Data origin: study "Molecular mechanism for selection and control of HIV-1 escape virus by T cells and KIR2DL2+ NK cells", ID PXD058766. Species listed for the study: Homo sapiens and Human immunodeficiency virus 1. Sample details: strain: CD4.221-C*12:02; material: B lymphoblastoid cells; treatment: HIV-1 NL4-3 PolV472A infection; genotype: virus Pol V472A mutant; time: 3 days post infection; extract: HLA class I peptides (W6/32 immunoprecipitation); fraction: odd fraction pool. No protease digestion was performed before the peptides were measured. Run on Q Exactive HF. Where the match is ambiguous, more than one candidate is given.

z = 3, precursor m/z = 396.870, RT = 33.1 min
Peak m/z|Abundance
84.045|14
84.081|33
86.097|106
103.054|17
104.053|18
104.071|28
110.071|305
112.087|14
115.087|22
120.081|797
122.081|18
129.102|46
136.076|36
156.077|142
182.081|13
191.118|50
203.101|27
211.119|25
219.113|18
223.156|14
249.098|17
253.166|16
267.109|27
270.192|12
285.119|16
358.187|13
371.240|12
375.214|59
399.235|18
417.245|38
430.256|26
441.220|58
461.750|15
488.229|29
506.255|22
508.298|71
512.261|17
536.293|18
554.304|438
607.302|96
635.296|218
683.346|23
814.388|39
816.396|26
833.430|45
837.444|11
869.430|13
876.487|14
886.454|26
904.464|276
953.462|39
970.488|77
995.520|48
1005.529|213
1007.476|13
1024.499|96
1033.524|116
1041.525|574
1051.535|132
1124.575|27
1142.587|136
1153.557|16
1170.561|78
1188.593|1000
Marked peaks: 84.045 = imm(E-H2O), 86.097 = imm(L/I), 104.053 = imm(M), 110.071 = imm(H), 112.087 = imm(R-NH3), 120.081 = imm(F), 156.077 = y1, 191.118 = a2, 219.113 = b2, 267.109 = y2-H2O, 270.192 = internal-LR, 285.119 = y2, 358.187 = b3-NH3, 375.214 = b3, 399.235 = internal-ELR, 441.220 = y3, 488.229 = internal-ARME, 506.255 = b4, 512.261 = y8-H2O(2+), 536.293 = y4-H2O, 554.304 = y4, 607.302 = a5, 635.296 = b5, 683.346 = y5, 814.388 = y6, 953.462 = y7-NH3, 970.488 = y7, 1005.529 = a8, 1024.499 = y8-NH3, 1033.524 = b8, 1041.525 = y8, 1188.593 = precursor
Leading candidate: FARMELREH, probability 0.99
Chemical formula: C51H81N17O14S | Calculated monoisotopic mass: 1187.5870 Da | Explained intensity: 78% | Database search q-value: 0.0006 | Protein's organism: Homo sapiens | Stretches of unproven order: none